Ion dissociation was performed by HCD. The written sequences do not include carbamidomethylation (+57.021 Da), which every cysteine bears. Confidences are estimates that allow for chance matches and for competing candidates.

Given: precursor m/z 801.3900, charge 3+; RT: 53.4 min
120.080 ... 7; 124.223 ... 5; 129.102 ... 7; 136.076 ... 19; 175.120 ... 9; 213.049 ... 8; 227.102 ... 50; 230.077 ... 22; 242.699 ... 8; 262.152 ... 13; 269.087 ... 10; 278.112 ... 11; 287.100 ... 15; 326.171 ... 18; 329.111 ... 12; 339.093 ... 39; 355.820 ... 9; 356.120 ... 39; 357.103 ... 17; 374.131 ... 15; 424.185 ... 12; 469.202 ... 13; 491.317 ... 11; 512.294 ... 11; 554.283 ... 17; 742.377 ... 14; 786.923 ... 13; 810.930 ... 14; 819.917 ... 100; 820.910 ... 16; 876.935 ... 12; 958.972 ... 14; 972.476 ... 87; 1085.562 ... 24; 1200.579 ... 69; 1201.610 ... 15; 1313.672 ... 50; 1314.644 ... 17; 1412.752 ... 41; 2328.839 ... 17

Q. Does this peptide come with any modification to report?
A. No modifications to list.

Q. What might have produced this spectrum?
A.
#1 DNGSIYNPEVLDITEETLHSR, confident, 99%

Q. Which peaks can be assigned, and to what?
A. y1 (175.120); y2 (262.152); y4 (512.294); y6 (742.377); y8 (972.476); y9 (1085.562); y10 (1200.579); y11 (1313.672); y12 (1412.752); y14 2+ (819.917); y15 2+ (876.935); b2 (230.077); b3 (287.100); b4 (374.131); b2-NH3 (213.049); b3-H2O (269.087); b4-H2O (356.120); b4-NH3 (357.103); b5-H2O (469.202); int(PE) (227.102); int(YN) (278.112); int(PEV) (326.171); int(PEVLD) (554.283); imm. Y (136.076)